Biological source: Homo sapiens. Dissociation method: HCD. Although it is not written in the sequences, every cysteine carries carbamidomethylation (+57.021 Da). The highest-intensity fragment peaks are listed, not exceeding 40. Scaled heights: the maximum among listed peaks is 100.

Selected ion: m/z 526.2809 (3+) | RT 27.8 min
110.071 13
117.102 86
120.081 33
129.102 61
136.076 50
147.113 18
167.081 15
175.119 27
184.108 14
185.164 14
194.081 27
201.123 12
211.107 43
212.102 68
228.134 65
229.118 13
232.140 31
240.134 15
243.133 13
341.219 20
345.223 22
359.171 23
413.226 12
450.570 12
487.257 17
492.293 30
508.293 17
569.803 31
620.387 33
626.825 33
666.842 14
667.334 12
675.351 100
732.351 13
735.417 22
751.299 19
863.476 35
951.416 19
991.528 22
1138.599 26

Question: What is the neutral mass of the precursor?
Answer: 1575.821 Da [(m/z − 1.00728) × 3].

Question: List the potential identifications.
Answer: VQPNFQQDKFLGR
ID confidence: 99%

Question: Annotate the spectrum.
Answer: 120.081 imm(F); 175.119 y1+; 184.108 internal PN-CO; 211.107 b2-NH3+; 212.102 internal PN; 228.134 b2+; 232.140 y2+; 345.223 y3+; 359.171 internal PNF; 450.570 y11+++; 492.293 y4+; 569.803 y9++; 620.387 y5+; 626.825 y10++; 666.842 y11-NH3++; 675.351 y11++; 735.417 y6+; 863.476 y7+; 991.528 y8+; 1138.599 y9+